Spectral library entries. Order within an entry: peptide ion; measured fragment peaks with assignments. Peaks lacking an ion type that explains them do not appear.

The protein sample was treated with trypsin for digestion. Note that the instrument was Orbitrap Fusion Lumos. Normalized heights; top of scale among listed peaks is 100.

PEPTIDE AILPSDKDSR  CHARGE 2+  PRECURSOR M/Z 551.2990
157.13	11	a2
175.12	6	y1
185.09	1	internal PS
185.13	17	b2
262.15	16	y2
298.21	1	b3
300.12	1	internal PSD
354.17	2	y6^2
377.18	2	y3
393.69	2	y7-H2O^2
487.26	1	y4-H2O
505.27	5	y4
543.24	5	internal PSDKD
620.30	3	y5
707.33	11	y6
786.37	2	y7-H2O
787.36	2	y7-NH3
804.39	100	y7
917.46	23	y8
Confidence: almost certain

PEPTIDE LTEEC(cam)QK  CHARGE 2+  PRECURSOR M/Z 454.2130
101.07	4	imm. Q
102.05	4	imm. E
129.10	34	y1-H2O
130.09	9	y1-NH3
133.04	8	imm. C(cam)
147.11	14	y1
187.14	33	a2
197.13	10	b2-H2O
203.10	5	internal TE-CO
213.09	8	internal TE-H2O
215.14	13	b2
231.10	8	internal TE
241.08	6	internal EE-H2O
257.16	8	y2-H2O
258.14	20	y2-NH3
259.09	2	internal EE
272.07	5	internal EC(cam)-H2O
275.17	10	y2
289.10	13	internal C(cam)Q
290.08	7	internal EC(cam)
360.14	6	internal TEE
397.67	3	y6^2
401.11	11	internal EEC(cam)-H2O
417.19	4	y3-H2O
419.12	5	internal EEC(cam)
435.20	37	y3
445.21	3	p-H2O^2
546.23	9	y4-H2O
564.24	36	y4
675.27	19	y5-H2O
693.29	70	y5
776.32	7	y6-H2O
794.33	100	y6
Confidence: almost certain